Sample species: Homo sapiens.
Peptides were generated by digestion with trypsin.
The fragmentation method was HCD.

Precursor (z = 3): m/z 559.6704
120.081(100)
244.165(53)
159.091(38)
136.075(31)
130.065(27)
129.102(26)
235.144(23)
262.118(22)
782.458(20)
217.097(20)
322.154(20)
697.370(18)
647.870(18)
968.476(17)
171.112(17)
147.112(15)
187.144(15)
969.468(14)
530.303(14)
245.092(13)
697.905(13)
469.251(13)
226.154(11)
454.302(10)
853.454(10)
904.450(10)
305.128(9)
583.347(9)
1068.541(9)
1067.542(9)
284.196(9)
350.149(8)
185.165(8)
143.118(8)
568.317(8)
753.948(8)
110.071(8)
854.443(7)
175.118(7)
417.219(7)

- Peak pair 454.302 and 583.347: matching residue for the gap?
  The difference is 129.045, which corresponds to glutamate (E), residue mass 129.043.

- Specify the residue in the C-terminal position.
  Lysine (K).

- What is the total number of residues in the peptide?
  16 amino acid residues.

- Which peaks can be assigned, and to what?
  m/z 147.11: y1 +K
m/z 244.17: y2 +P
m/z 454.30: y4 +PL
m/z 583.35: y5 +E
m/z 647.87: y12^2
m/z 753.95: y14^2 +LV
m/z 782.46: y15^2 +G
m/z 171.11: b2 +IG
m/z 284.20: b3 +L
m/z 129.10: y1-18
m/z 226.15: y2-18
m/z 143.12: a2

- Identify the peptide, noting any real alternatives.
  IGLVEQGGVKIEPLPK
Match confidence: 0.99